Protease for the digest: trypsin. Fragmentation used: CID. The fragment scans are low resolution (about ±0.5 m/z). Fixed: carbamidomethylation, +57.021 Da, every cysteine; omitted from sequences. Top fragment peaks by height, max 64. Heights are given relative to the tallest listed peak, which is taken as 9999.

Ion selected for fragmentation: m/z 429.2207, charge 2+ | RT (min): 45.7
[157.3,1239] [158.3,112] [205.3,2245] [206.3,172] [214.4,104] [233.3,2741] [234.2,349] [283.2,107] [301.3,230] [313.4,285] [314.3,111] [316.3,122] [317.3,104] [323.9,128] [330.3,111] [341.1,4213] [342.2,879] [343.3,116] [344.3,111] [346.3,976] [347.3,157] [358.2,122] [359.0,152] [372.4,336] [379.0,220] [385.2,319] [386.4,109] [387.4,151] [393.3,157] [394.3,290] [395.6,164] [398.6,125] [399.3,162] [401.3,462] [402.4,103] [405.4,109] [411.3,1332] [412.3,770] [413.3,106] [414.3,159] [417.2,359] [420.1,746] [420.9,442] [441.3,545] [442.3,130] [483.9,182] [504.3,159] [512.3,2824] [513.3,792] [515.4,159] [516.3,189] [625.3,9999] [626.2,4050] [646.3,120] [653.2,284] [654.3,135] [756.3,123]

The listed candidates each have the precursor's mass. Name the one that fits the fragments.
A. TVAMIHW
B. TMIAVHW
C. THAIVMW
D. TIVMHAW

Candidate B: TMIAVHW.

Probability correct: 99%
Assignments:
y1 or a2	205.3
b2	233.3
y5++	313.4
y2	342.2
b3	346.3
y6++	379.0
b4	417.2
y3	441.3
y3 13C	442.3
y4	512.3
y4 13C	513.3
y5	625.3
y5 13C	626.2
b6	653.2
b6 13C	654.3